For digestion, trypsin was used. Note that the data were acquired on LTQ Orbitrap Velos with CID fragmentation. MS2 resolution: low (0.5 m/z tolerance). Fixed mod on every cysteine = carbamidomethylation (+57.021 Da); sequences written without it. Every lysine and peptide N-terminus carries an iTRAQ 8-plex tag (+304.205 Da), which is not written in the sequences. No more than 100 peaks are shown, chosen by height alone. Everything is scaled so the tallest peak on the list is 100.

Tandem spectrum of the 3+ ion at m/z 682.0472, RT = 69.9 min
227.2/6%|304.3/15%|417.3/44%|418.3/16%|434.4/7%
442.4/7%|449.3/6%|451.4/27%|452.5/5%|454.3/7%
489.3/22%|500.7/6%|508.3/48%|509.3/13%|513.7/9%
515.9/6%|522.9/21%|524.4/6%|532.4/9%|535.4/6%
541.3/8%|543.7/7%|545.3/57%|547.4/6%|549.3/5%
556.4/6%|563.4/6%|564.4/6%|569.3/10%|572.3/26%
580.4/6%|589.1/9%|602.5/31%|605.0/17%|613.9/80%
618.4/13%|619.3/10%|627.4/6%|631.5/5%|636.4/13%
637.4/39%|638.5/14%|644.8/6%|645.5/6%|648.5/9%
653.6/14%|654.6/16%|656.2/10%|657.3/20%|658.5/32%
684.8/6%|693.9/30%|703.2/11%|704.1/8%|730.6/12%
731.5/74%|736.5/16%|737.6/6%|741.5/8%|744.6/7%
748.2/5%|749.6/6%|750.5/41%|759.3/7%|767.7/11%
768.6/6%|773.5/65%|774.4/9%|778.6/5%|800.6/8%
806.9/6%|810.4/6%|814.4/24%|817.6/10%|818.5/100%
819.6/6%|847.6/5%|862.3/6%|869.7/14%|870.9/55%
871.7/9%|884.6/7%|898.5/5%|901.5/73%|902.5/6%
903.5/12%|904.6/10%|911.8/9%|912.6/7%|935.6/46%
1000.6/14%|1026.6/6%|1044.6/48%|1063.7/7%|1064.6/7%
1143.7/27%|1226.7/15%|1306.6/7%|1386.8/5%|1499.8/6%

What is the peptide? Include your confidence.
{"LALESPEVQDLQLER": "near certain"}

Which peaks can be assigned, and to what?
| m/z | ion |
|---|---|
| 304.3 | y2 |
| 417.3 | y3 |
| 545.3 | y4 |
| 658.5 | y5 |
| 773.5 | y6 |
| 901.5 | y7 |
| 451.4 | y7²⁺ |
| 1000.6 | y8 |
| 1226.7 | y10 |
| 613.9 | y10²⁺ |
| 657.3 | y11²⁺ |
| 778.6 | y13²⁺ |
| 489.3 | b2 |
| 602.5 | b3 |
| 731.5 | b4 |
| 818.5 | b5 |
| 1044.6 | b7 |
| 522.9 | b7²⁺ |
| 1143.7 | b8 |
| 572.3 | b8²⁺ |
| 636.4 | b9²⁺ |
| 1386.8 | b10 |
| 693.9 | b10²⁺ |
| 1499.8 | b11 |
| 750.5 | b11²⁺ |
| 870.9 | b13²⁺ |
| 935.6 | b14²⁺ |
| 556.4 | y9-H2O²⁺ |
| 605.0 | y10-H2O²⁺ |
| 648.5 | y11-H2O²⁺ |
| 800.6 | b5-H2O |
| 1026.6 | b7-H2O |
| 563.4 | b8-H2O²⁺ |
| 627.4 | b9-H2O²⁺ |
| 741.5 | b11-H2O²⁺ |
| 774.4 | y6 M+1 |
| 819.6 | b5 M+1 |
| 902.5 | y7 M+1 |

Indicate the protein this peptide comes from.
Vacuolar protein sorting 37C (Yeast) (Predicted) (Vps37c, M0R461, Rattus norvegicus), residues 25 to 39.